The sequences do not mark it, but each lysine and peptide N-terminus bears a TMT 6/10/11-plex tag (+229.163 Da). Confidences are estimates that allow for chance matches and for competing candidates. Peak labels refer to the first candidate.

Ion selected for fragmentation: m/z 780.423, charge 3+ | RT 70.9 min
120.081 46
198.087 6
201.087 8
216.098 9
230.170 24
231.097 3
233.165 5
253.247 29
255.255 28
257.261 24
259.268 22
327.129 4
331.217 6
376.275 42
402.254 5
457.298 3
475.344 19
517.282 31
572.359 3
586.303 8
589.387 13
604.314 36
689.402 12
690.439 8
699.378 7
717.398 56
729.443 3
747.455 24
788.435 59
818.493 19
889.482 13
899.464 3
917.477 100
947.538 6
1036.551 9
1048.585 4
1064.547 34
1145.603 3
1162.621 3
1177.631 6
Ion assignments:
376.275 → y1+
475.344 → y2+
589.387 → y3+
690.439 → y4+
747.455 → y5+
818.493 → y6+
947.538 → y7+
1048.585 → y8+
1162.621 → y9+
331.217 → b1+
402.254 → b2+
517.282 → b3+
604.314 → b4+
717.398 → b5+
788.435 → b6+
917.477 → b7+
1064.547 → b8+
1177.631 → b9+
572.359 → y3-NH3+
729.443 → y5-H2O+
1145.603 → y9-NH3+
586.303 → b4-H2O+
899.464 → b7-H2O+
689.402 → a5+
889.482 → a7+
1036.551 → a8+
198.087 → NT-H2O internal
201.087 → AE internal
216.098 → NT internal
231.097 → TE internal
120.081 → immonium F
230.170 → intact tag
Best match: TADSLAEFINTEAGTNVK (0.99)
PTMs: only the fixed ones | Theoretical neutral mass: 2338.2422 Da | Bond coverage: 17 of 17 | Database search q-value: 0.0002 | Protein match: protein disulfide-isomerase (KIW84_064444, A0A9D4WBQ9) | Position in protein: 122-139 | Species: Pisum sativum | Precursor neutral mass: 2338.247 Da | Residues the ladder does not order: none

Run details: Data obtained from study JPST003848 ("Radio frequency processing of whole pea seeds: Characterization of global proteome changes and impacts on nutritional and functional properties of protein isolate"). Origin (species): Lathyrus oleraceus subsp. oleraceus. Recorded for this sample: material: seed protein isolate. The proteins were cleaved with trypsin. Data were collected on Q Exactive.